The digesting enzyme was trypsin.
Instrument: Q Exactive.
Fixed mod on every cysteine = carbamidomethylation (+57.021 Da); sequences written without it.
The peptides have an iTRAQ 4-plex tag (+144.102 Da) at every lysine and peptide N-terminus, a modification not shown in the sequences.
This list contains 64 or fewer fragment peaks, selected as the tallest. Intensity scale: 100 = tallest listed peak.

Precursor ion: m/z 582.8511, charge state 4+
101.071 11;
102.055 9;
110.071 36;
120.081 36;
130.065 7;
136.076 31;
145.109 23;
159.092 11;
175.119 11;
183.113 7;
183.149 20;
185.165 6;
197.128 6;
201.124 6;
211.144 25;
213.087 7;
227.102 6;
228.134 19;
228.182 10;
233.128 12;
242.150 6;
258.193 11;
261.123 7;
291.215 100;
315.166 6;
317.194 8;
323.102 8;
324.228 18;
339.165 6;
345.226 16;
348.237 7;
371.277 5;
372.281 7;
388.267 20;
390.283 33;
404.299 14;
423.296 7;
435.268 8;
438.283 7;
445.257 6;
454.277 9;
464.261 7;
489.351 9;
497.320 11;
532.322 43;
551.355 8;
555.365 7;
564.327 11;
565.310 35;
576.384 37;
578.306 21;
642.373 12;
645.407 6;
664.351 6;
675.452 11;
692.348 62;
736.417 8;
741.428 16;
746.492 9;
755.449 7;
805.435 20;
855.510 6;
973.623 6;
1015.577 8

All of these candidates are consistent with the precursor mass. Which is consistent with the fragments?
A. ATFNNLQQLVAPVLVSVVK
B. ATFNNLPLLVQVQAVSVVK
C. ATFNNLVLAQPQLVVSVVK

B
b and y ions matched in the spectrum: 10 for A, 13 for B and 10 for C.

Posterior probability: 99%
Fragment annotation:
ion	m/z
imm(Q)	101.071
imm(F)	120.081
whole tag	145.109
y1	291.215
b2	317.194
int LPL	324.228
y2	390.283
int PLLV	423.296
b3	464.261
y3	489.351
int PLLVQ	551.355
y4	576.384
b4	578.306
a5	664.351
y5	675.452
b5	692.348
y6	746.492
b6	805.435
y8	973.623
b8	1015.577